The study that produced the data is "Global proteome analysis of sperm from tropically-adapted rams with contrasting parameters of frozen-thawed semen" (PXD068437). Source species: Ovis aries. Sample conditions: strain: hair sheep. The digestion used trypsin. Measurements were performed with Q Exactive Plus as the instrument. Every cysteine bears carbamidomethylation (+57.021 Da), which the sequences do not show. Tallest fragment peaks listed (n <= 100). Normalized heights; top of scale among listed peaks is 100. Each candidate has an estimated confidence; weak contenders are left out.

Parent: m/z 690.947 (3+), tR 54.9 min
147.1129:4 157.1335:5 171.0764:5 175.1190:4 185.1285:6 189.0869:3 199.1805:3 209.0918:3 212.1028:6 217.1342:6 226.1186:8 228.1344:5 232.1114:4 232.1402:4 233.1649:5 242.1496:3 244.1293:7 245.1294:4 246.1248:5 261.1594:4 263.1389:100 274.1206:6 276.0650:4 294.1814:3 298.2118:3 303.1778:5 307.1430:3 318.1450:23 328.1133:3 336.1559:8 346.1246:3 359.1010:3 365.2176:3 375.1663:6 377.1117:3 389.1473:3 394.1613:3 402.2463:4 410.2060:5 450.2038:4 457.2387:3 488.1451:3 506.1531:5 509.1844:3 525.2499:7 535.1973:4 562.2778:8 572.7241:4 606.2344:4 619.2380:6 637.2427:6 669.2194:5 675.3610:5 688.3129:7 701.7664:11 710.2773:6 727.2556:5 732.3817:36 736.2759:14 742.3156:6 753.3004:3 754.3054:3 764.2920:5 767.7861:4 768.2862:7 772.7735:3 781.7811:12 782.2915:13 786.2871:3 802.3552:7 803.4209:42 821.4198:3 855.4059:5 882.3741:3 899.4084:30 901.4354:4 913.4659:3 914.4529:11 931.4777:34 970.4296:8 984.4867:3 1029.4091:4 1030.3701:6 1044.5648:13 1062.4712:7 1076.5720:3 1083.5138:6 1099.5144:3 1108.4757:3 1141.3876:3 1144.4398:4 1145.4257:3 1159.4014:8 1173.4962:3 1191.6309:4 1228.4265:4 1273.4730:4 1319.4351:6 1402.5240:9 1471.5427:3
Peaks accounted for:
y2 +PF: 263.14
y3 +F: 410.21
b2 +DK: 244.13
b5²⁺ +SSE: 274.12
b9: 1029.41
b10 +D: 1144.44
b10²⁺: 572.72
b11 +E: 1273.47
b11²⁺: 637.24
b12 +E: 1402.52
b12²⁺: 701.77
b13²⁺ +C: 781.78
y2-H2O: 245.13
b2-H2O: 226.12
b13-H2O²⁺: 772.77
int(SEE-H2O): 328.11
int(SEE): 346.12
int(ECV): 389.15
Best hit: DKSSEESHEDEECVFPF
Match confidence: very strong
Alternatives: n/a
PTMs: only the fixed ones; Chemical formula: C87H123N21O36S; Theoretical neutral mass: 2069.8160 Da; Matched intensity: 27%; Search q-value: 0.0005; From protein: Binder of sperm 1 (rsvp14, B7VBV2); Protein positions: 32-48; Observed mass: 2069.819 Da